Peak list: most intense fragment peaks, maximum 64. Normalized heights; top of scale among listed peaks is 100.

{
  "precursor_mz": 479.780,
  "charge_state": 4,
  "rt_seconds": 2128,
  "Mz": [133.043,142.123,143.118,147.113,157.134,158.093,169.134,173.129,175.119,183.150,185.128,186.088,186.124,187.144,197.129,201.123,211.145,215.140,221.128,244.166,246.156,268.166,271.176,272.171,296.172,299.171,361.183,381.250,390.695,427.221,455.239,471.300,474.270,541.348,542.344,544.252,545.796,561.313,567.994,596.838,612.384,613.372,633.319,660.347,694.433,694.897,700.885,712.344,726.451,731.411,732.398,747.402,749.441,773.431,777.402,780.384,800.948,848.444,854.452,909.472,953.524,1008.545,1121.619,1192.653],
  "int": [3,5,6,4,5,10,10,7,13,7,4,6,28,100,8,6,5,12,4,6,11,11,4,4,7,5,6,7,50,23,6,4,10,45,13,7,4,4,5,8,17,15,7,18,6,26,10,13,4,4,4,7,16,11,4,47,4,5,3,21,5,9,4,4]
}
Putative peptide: TLGAGKPVALVC(cam)HAPGVLR, firm
Calculated mass: 1915.0826 Da
Explained intensity: 52%
Backbone bonds with an ion: 10 of 18
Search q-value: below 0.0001
Order not shown by the fragments: T1-L2, G3-K6, P7-V8, P15-L18
What each peak is: 133.043 -> imm(C(cam)) | 157.134 -> int(AL-CO) | 158.093 -> y1-NH3 | 175.119 -> y1 | 185.128 -> int(AL) | 186.088 -> int(GAG) | 186.124 -> int(GK) | 187.144 -> a2 | 197.129 -> b2-H2O | 215.140 -> b2 | 244.166 -> a3 | 268.166 -> int(PVA) | 271.176 -> y5(2+) | 299.171 -> int(LGAG) | 381.250 -> int(PVAL) | 455.239 -> y8(2+) | 541.348 -> y5 | 561.313 -> y10(2+) | 567.994 -> y17(3+) | 596.838 -> y11(2+) | 612.384 -> y6 | 694.897 -> y13(2+) | 749.441 -> y7 | 909.472 -> y8 | 1008.545 -> y9 | 1121.619 -> y10 | 1192.653 -> y11

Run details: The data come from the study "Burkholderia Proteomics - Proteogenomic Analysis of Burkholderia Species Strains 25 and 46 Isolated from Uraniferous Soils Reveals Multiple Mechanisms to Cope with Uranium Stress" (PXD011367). Organism: Burkholderia sp. H5.7(2011). Conditions of this sample: strain: SRS-46; genome: SAMN08567954; material: cells; treatment: untreated (no uranium); dose: 0 µM uranium; time: 1 day; medium: 4 M medium with 0.04% yeast extract. Protease for the digest: trypsin. Instrument for these spectra: Q Exactive.